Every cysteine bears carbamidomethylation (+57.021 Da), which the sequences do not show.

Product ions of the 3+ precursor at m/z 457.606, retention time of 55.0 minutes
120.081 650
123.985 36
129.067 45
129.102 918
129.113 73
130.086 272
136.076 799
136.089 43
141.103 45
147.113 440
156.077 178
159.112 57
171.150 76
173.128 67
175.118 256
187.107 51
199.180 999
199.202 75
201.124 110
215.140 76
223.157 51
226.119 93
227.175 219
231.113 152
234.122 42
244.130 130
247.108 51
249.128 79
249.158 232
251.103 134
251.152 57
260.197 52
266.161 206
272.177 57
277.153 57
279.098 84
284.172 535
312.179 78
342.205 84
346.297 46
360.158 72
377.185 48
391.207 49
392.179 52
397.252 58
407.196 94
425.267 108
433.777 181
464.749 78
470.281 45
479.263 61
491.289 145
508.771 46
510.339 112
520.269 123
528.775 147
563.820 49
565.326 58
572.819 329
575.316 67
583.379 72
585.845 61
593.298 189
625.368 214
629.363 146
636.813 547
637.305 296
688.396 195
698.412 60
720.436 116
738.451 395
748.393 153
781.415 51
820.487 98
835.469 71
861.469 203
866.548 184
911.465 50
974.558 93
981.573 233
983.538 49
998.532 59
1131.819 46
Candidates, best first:
#1 ILYDKLDLIHK: 99%
Theoretical neutral mass: 1369.7969 Da; Share of listed intensity explained: 60%; Backbone bonds with an ion: 10 of 10; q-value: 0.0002; Observed mass: 1369.796 Da; Order taken from the database: none
Fragment matches: 147.113 = y1, 284.172 = y2, 397.252 = y3, 510.339 = y4, 625.368 = y5, 738.451 = y6, 866.548 = y7, 433.777 = y7(2+), 981.573 = y8, 491.289 = y8(2+), 572.819 = y9(2+), 629.363 = y10(2+), 227.175 = b2, 861.469 = b7, 974.558 = b8, 129.102 = y1-H2O, 130.086 = y1-NH3, 266.161 = y2-H2O, 720.436 = y6-H2O, 425.267 = y7-NH3(2+), 563.820 = y9-H2O(2+), 479.263 = b8-NH3(2+), 199.180 = a2, 223.157 = int. IH-CO, 244.130 = int. DK, 249.158 = int. LY-CO, 251.103 = int. YD-CO, 251.152 = int. IH, 277.153 = int. LY, 279.098 = int. YD, 342.205 = int. LDL, 392.179 = int. LYD, 136.076 = Imm-Y

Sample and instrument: The protease used was trypsin. Instrument | Q Exactive HF.